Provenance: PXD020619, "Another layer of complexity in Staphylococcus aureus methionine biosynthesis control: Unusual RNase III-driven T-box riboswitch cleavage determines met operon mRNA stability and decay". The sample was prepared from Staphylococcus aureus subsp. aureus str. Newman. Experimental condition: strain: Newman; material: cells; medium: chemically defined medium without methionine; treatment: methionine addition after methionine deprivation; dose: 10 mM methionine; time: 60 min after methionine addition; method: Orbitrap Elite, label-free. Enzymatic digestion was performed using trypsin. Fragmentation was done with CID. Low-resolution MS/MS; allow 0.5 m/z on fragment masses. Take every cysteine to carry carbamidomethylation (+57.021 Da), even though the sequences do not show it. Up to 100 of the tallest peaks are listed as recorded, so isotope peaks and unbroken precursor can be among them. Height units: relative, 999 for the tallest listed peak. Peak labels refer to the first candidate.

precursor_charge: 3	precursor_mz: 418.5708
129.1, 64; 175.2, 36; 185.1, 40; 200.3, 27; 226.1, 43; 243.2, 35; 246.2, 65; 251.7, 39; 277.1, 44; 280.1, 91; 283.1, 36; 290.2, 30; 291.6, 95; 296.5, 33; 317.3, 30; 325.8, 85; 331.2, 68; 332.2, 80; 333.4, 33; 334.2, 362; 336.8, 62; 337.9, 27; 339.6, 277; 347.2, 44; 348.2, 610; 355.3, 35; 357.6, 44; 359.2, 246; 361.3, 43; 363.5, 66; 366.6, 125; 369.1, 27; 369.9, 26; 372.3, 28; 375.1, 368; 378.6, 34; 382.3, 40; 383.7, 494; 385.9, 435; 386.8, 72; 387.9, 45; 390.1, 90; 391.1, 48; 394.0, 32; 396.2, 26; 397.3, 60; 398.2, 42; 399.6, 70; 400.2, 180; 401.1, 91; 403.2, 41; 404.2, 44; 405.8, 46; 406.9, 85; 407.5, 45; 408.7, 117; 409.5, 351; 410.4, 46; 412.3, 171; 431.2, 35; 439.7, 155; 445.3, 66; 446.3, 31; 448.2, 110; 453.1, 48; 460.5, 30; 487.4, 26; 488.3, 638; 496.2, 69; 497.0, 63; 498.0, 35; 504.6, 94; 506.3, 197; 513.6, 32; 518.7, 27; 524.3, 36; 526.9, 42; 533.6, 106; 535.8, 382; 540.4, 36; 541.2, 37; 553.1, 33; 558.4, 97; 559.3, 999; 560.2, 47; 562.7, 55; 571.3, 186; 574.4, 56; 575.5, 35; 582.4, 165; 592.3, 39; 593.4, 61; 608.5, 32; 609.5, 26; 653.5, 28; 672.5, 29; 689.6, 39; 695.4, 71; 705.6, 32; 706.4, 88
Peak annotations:
  175.2 y1 +R
  246.2 y2 +A
  359.2 y3 +I
  488.3 y4 +E
  559.3 y5 +A
  280.1 y5++
  672.5 y6 +L
  506.3 y9++ +PQN
  243.2 b2 +NK
  582.4 b5 +PQN
  291.6 b5++
  695.4 b6 +L
  348.2 b6++
  383.7 b7++ +A
  448.2 b8++ +E
  504.6 b9++ +I
  560.2 y5 M+1
Possible sequences:
#1 NKPQNLAEIAR [confident]
Modified residues: none
Precursor mass error: +1.4 ppm
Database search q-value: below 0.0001
Neutral mass: 1252.691 Da